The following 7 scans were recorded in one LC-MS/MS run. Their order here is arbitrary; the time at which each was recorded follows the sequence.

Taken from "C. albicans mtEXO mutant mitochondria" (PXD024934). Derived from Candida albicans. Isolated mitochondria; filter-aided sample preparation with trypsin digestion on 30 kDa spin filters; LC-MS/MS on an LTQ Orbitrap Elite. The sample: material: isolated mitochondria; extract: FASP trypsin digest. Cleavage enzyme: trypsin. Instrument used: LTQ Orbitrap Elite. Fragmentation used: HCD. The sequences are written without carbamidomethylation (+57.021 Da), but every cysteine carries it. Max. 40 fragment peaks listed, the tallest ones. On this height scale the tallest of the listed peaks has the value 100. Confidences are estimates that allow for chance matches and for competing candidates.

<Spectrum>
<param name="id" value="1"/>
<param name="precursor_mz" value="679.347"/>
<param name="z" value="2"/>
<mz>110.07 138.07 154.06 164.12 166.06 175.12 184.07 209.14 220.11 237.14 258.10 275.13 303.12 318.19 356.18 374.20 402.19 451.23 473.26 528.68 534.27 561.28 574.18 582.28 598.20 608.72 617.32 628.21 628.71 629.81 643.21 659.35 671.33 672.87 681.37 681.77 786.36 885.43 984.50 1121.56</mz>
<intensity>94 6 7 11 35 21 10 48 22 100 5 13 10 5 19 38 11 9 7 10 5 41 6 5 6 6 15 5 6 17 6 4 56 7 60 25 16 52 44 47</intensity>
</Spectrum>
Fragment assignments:
y1 175.12
y4 534.27
y5 671.33
y6 786.36
y7 885.43
y8 984.50
y9 1121.56
y9++ 561.28
y10++ 629.81
b2 237.14
b3 374.20
b4 473.26
b3-H2O 356.18
a2 209.14
internal HH 275.13
internal HVVD 451.23
H immonium 110.07
Assignment: VHHVVDHMVER
Reliability: high
tR = 22.9 min

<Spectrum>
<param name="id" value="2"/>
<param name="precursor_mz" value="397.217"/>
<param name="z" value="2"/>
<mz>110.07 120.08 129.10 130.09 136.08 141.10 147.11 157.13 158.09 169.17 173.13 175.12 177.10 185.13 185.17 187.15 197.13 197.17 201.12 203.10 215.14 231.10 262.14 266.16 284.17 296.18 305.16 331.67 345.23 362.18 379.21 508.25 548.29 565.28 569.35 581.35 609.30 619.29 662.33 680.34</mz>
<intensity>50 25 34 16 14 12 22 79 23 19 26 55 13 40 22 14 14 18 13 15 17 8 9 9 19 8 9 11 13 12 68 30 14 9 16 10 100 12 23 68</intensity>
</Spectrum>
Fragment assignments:
y1 175.12
y3 379.21
y4 508.25
y5 609.30
y6 680.34
b2 185.13
y1-NH3 158.09
y2-NH3 305.16
y3-NH3 362.18
y6-H2O 662.33
y6-H2O++ 331.67
a2 157.13
internal TE-CO 203.10
internal TE 231.10
F immonium 120.08
Assignment: LATEGFR
Reliability: high
tR = 34.2 min

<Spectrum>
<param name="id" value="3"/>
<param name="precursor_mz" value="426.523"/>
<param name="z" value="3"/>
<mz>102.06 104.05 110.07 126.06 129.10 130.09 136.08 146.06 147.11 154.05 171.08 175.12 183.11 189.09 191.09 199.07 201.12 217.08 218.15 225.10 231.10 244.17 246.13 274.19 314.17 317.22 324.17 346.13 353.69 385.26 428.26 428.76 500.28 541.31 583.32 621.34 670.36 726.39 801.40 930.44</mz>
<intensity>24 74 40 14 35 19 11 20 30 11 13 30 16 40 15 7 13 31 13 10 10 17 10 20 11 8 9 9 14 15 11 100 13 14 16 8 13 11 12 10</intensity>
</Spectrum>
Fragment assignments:
y1 147.11
y2 218.15
y3 317.22
y5 541.31
y6 670.36
y7 801.40
y8 930.44
y1-H2O 129.10
y1-NH3 130.09
y2-NH3 201.12
a2 191.09
internal SHV 324.17
internal SEE 346.13
E immonium 102.06
M immonium 104.05
H immonium 110.07
Assignment: MSEEMESHVAK
Reliability: high
tR = 26.2 min

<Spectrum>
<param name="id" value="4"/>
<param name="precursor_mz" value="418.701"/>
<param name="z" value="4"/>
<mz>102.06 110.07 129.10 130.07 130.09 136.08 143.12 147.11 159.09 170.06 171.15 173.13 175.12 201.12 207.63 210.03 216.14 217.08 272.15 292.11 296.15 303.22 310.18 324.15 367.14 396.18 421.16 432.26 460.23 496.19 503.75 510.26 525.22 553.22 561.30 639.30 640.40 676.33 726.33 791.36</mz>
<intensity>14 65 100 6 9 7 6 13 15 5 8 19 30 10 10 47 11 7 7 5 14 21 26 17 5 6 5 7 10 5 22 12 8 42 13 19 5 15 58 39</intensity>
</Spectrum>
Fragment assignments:
y1 175.12
y2 303.22
y3 432.26
y4 561.30
y5 676.33
y6 791.36
y6++ 396.18
y7++ 460.23
y8++ 503.75
b2 324.15
b4 496.19
b5 553.22
y3-H2O++ 207.63
y4-H2O++ 272.15
b3-H2O 421.16
a2 296.15
a5 525.22
internal IS-CO 173.13
internal IS 201.12
internal SK 216.14
E immonium 102.06
H immonium 110.07
W immonium 159.09
Assignment: HWDGGISKDDEEKR
Reliability: high
tR = 24.3 min

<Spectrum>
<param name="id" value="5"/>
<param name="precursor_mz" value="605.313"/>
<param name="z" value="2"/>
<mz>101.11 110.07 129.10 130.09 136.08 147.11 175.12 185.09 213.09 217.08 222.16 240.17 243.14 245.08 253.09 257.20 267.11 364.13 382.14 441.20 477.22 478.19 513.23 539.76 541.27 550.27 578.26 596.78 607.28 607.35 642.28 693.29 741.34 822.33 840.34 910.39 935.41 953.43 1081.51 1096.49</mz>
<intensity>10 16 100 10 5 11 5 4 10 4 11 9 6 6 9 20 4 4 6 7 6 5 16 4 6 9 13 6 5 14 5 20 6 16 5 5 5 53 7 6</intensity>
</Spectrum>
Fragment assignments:
y4 513.23
y5 642.28
y6 741.34
y8 953.43
y8++ 477.22
y9 1081.51
y9++ 541.27
b2 257.20
b9++ 539.76
y2-H2O 243.14
y8-H2O 935.41
b2-NH3 240.17
a1 101.11
internal EHD-H2O 364.13
internal EHD 382.14
internal PDVE 441.20
internal PDVEH 578.26
internal PDVEHD 693.29
H immonium 110.07
Assignment: KKPDVEHDEL
Reliability: high
tR = 25.4 min

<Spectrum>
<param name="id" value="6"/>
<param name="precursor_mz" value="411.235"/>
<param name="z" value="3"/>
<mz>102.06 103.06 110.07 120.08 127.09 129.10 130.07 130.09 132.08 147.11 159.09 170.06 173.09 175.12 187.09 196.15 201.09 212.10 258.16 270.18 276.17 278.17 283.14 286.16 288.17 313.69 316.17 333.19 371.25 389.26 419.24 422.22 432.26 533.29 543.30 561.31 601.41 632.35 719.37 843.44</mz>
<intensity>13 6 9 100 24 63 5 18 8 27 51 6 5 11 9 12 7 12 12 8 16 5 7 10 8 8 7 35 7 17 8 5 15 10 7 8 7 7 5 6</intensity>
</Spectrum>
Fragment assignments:
y1 147.11
y2 333.19
y3 432.26
y4 561.31
y5 632.35
y7 843.44
y7++ 422.22
b2 276.17
b3 389.26
b9++ 543.30
y1-H2O 129.10
y1-NH3 130.09
y2-NH3 316.17
b2-H2O 258.16
b3-H2O 371.25
internal AE-CO 173.09
internal AE 201.09
internal PN 212.10
internal PNA 283.14
internal VW 286.16
E immonium 102.06
F immonium 120.08
W immonium 159.09
Assignment: FKLPNAEVWK
Reliability: high
tR = 83.9 min

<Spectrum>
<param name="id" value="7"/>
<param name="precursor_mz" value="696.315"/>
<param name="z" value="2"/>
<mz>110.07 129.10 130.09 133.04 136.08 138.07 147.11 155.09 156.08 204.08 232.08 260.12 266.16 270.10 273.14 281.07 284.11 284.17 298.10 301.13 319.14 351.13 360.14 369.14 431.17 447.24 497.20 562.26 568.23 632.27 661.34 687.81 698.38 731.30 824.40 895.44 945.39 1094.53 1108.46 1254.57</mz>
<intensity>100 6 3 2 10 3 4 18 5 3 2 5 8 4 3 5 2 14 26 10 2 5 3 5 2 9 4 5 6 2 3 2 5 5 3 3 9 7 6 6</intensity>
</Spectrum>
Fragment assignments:
y1 147.11
y2 284.17
y3 447.24
y4 562.26
y5 661.34
y6 824.40
y7 895.44
y9 1094.53
y10 1254.57
b2 298.10
b3 369.14
b4 497.20
b5 568.23
b6 731.30
b8 945.39
b9 1108.46
y1-H2O 129.10
y1-NH3 130.09
y2-H2O 266.16
b3-H2O 351.13
a2 270.10
p-NH3++ 687.81
internal CA-CO 204.08
internal CA 232.08
internal YH-CO 273.14
internal YH 301.13
internal CAQ 360.14
internal CAQA 431.17
H immonium 110.07
C(cam) immonium 133.04
Y immonium 136.08
Assignment: HCAQAYVDYHK
Reliability: high
tR = 24.6 min